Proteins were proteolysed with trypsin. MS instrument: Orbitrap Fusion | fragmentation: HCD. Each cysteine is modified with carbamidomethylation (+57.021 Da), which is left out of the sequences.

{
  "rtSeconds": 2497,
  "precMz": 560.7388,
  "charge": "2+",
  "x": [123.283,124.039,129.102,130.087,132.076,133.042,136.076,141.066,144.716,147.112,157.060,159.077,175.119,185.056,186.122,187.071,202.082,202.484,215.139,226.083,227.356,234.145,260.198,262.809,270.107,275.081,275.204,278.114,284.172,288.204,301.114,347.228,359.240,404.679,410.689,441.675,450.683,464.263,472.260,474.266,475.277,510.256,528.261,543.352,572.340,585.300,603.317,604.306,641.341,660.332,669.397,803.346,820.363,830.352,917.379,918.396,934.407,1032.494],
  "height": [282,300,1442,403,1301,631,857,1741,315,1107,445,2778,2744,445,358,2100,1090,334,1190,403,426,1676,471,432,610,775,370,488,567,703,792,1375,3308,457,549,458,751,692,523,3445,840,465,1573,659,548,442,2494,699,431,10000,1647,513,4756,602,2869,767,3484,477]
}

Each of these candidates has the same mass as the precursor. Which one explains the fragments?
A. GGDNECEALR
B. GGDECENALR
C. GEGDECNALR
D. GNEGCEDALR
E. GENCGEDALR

GENCGEDALR, choice E.

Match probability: 0.99
Labelled peaks:
mz,ion
133.042,Imm-C(cam)
159.077,a2
175.119,y1
187.071,b2
275.081,internal NC
288.204,y2
301.114,b3
359.240,y3
410.689,y7 2+
474.266,y4
585.300,y5-H2O
603.317,y5
660.332,y6
820.363,y7
917.379,y8-NH3
934.407,y8